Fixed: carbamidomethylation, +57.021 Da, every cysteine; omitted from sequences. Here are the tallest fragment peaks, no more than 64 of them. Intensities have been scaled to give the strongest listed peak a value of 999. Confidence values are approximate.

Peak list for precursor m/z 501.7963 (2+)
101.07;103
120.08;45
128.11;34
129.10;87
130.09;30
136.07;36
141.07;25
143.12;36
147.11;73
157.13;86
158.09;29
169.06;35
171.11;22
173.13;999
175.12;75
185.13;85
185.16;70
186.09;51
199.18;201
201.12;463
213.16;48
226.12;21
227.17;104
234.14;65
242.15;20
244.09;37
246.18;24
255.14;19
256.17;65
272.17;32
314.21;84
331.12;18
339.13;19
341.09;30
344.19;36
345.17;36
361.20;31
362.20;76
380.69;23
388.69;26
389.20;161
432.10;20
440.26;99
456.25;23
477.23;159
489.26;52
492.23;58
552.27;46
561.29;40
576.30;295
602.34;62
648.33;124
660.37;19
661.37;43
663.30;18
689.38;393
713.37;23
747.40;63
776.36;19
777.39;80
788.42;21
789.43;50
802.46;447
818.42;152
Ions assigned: y_1+ at 147.11; y_2+ at 234.14; y_3+ at 362.20; y_4+ at 477.23; y_5+ at 576.30; y_6+ at 689.38; y_7+ at 802.46; b_2+ at 201.12; b_3+ at 314.21; y_1-H2O+ at 129.10; y_1-NH3+ at 130.09; y_3-H2O+ at 344.19; y_3-NH3+ at 345.17; a_2+ at 173.13; internal VI-CO at 185.16; internal IL-CO at 199.18; internal VI at 213.16; internal IL at 227.17; internal DQ at 244.09; internal DQS at 331.12; immonium Q at 101.07
Best match: TVILVDQSK
Confidence in the match: 0.99
Other possibilities: nothing close
Cleavages seen: 7 of 8; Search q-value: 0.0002; Protein's organism: Marchantia polymorpha; Neutral mass: 1001.578 Da; Residues the ladder does not order: T1-V2

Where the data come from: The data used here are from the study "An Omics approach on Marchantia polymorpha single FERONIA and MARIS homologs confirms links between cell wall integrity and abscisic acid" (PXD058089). The sample comes from Marchantia polymorpha. Experimental condition: run type: fraction series; material: thallus with rhizoids; pooled conditions: Tak-1, Tak-2, Mpfer-1, Mpmri-1; extract: strong cation exchange fractionation; fraction: SCX fraction 5. Digestion was done with trypsin. Tandem mass spectra were obtained on Q Exactive Plus by means of HCD fragmentation.